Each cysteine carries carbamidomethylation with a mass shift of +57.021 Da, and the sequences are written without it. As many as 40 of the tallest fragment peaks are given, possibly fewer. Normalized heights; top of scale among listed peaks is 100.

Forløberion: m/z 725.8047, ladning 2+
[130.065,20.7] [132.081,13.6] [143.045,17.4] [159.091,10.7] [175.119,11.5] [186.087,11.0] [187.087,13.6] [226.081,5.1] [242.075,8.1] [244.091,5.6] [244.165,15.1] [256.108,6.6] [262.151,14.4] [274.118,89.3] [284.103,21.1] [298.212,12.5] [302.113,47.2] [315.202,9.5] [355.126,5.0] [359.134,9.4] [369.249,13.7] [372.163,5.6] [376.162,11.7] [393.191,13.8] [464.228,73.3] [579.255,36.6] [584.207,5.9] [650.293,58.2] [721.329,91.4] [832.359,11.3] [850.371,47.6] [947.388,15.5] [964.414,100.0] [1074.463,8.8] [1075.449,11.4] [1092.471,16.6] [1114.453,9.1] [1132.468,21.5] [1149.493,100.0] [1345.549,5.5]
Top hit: DWGQNEAADAMSR (almost certain)
PTMs: none | Chemical formula: C58H87N19O23S | Theoretical neutral mass: 1449.5943 Da | Matched intensity: 85% | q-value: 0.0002
Labelled peaks:
[130.065,20.7] [?] [132.081,13.6] [?] [143.045,17.4] [?] [159.091,10.7] [imm(W)] [175.119,11.5] [y1] [186.087,11.0] [GQ internal] [187.087,13.6] [?] [226.081,5.1] [NE-18 internal] [242.075,8.1] [?] [244.091,5.6] [NE internal] [244.165,15.1] [?] [256.108,6.6] [?] [262.151,14.4] [y2] [274.118,89.3] [a2] [284.103,21.1] [b2-18] [298.212,12.5] [?] [302.113,47.2] [b2] [315.202,9.5] [?] [355.126,5.0] [?] [359.134,9.4] [b3] [369.249,13.7] [?] [372.163,5.6] [WGQ internal] [376.162,11.7] [y3-17] [393.191,13.8] [y3] [464.228,73.3] [y4] [579.255,36.6] [y5] [584.207,5.9] [b5-17] [650.293,58.2] [y6] [721.329,91.4] [y7] [832.359,11.3] [y8-18] [850.371,47.6] [y8] [947.388,15.5] [y9-17] [964.414,100.0] [y9] [1074.463,8.8] [y10-18] [1075.449,11.4] [y10-17] [1092.471,16.6] [y10] [1114.453,9.1] [?] [1132.468,21.5] [y11-17] [1149.493,100.0] [y11] [1345.549,5.5] [?]

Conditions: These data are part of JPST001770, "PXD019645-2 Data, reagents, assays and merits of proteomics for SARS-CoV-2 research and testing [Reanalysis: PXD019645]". The protease used was trypsin. Acquisition was done on Orbitrap Fusion Lumos.